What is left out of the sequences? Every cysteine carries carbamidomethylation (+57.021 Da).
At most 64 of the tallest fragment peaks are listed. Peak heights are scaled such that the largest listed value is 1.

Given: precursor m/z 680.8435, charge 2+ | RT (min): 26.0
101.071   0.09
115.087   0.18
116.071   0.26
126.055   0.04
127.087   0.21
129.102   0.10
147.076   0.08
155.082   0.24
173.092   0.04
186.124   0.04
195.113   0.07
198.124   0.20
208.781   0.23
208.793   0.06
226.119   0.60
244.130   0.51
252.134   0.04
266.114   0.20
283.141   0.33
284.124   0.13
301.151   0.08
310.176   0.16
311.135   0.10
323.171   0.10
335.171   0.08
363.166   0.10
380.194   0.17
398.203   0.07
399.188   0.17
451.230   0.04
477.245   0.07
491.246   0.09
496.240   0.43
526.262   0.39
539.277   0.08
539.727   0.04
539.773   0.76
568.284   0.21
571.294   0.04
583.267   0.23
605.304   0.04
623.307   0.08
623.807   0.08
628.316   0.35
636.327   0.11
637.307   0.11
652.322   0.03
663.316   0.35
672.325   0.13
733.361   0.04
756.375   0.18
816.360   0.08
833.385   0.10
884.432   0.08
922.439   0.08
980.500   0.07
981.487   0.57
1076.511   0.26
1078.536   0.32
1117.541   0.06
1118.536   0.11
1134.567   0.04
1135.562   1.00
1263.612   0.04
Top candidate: PQGPPQQGGNRPQ
Match probability: 0.99
Modified residues: none
Elemental formula: C56H89N21O19
Calculated mass: 1359.6644 Da
Taxon: Homo sapiens
Observed mass: 1359.672 Da
Interpreted peaks:
- immonium Q, 101.071
- internal-GP-CO, 127.087
- y1, 147.076
- internal-GP, 155.082
- internal-PP, 195.113
- a2, 198.124
- b2, 226.119
- y2, 244.130
- internal-GPP, 252.134
- b3-NH3, 266.114
- b3, 283.141
- internal-PPQ, 323.171
- b4-NH3, 363.166
- b4, 380.194
- internal-PPQQ, 451.230
- b5, 477.245
- y9²⁺, 491.246
- y10²⁺, 539.773
- y11²⁺, 568.284
- y5, 571.294
- b6, 605.304
- y6, 628.316
- precursor-NH3²⁺, 672.325
- b7, 733.361
- y7, 756.375
- y8, 884.432
- y9, 981.487
- y10, 1078.536
- b11, 1117.541
- y11-NH3, 1118.536
- y11, 1135.562
- y12, 1263.612

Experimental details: The biological source of the sample is Homo sapiens. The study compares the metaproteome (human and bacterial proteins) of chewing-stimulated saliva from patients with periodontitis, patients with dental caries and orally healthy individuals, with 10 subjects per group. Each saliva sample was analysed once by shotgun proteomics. Conditions of this sample: material: stimulated saliva; extract: LysC and trypsin digest; method: nano-LC C18 reversed phase, Q Exactive HF, top12 DDA HCD. Ion dissociation was performed by HCD.